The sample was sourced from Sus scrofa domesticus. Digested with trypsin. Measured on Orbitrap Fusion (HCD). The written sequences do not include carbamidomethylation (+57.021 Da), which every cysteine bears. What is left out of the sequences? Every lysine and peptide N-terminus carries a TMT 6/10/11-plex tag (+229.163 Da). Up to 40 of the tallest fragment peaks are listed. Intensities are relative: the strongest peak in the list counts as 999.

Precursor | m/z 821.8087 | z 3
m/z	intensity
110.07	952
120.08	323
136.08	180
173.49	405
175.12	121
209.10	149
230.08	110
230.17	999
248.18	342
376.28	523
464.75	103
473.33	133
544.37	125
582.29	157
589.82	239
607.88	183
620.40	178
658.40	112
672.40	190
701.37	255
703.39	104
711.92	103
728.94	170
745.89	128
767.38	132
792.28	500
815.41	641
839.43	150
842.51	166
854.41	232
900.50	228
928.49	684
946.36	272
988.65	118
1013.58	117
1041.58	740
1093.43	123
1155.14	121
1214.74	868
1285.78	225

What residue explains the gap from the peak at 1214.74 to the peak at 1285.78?
The gap amounts to 71.04; the matching residue is alanine (A) at residue mass 71.04.

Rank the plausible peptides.
LNEDNLLHAPEFVIKPR
ID confidence: high, 99%

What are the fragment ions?
* 110.07 = imm. H
* 120.08 = imm. F
* 175.12 = y1
* 209.10 = internal HA
* 230.08 = internal DN
* 230.17 = tag ion
* 589.82 = b8^2
* 607.88 = y8^2
* 701.37 = b4
* 711.92 = y10^2
* 815.41 = b5
* 900.50 = a6
* 928.49 = b6
* 988.65 = y6
* 1013.58 = a7
* 1041.58 = b7
* 1214.74 = y8
* 1285.78 = y9

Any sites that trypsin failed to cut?
Zero.

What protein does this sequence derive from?
Myomesin-1 (MYOM1, A0A480KXA1), residues 236 to 252; number of other genes with the same peptide: 2.

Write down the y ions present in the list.
y1, y6, y8, y9 and y10.

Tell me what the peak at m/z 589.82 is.
The peak at m/z 589.82 belongs to b8^2, i.e. the first 8 residues (LNEDNLLH), charge 2+.